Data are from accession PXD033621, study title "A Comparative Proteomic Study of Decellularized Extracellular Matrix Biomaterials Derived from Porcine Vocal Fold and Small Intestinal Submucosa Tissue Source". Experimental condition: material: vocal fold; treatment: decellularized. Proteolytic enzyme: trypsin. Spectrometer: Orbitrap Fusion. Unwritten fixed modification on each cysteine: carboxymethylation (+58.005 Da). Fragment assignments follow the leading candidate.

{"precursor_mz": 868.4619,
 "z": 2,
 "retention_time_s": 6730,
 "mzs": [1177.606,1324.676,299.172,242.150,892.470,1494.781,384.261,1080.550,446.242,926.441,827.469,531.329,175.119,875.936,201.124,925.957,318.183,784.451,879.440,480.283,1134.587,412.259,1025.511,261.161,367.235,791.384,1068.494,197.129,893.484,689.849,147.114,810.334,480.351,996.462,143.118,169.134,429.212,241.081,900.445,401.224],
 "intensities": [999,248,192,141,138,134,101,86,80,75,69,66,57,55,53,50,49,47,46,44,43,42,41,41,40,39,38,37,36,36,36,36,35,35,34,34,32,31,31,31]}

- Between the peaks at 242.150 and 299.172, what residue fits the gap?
  Spacing 57.022 -> glycine (G), residue mass 57.021.

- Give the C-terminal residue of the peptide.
  It is arginine (R).

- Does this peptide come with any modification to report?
  No, there is none to report.

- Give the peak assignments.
  y1 (175.119), y7 (892.470), y9 (1080.550), y10 (1177.606), y11 (1324.676), y13 (1494.781), b2 (242.150), b3 (299.172), b4 (412.259), a4 (384.261), int(LF) (261.161), int(GLF) (318.183), int(QGLF) (446.242)

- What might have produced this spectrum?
  LQGLFPSTPYSAWLR - near certain

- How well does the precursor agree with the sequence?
  m/z (calc) = 868.4619; error = -0.1 ppm.

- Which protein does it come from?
  Tenascin XB (TNXB, K7GRK7), residues 4021 to 4035 (other genes whose proteins hold it: 11).

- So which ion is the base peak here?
  Assignment for m/z 1177.606: y10, i.e. the last 10 residues (PSTPYSAWLR), charge 1+.

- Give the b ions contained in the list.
  b2, b3 and b4.